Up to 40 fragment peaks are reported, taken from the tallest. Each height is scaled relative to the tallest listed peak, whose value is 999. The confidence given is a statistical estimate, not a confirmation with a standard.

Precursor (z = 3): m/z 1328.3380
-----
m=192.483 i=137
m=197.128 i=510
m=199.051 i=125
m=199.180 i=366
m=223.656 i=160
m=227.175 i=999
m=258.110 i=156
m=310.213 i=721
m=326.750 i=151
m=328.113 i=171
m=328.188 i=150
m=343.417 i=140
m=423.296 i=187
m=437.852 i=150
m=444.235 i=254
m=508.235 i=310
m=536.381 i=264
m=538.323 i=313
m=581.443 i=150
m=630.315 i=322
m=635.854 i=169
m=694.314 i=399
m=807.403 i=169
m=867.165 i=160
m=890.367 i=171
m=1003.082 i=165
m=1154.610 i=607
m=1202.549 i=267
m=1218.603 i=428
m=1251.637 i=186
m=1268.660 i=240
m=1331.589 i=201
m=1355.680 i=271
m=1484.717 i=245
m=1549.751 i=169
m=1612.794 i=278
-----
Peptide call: LLLPVIIDPEYHYEAVNVEVQESNPNSLLWWM[Oxidation]R [60%]
Fragment matches: 199.180 [a2], 227.175 [b2], 310.213 [int. LPV], 328.188 [int. VEV], 423.296 [int. LLPV], 444.235 [y3-CH4SO], 508.235 [y3], 536.381 [b5], 538.323 [int. PVIID], 630.315 [y4-CH4SO], 694.314 [y4], 807.403 [y5], 1154.610 [y9-CH4SO], 1218.603 [y9], 1268.660 [y10-CH4SO], 1355.680 [y11-CH4SO], 1612.794 [y13-CH4SO]

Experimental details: Organism(s): Chlorobaculum tepidum TLS. Conditions of this sample: material: whole cell lysate; time: 40 hours post incubation. The protease used was trypsin. Fragmented by HCD.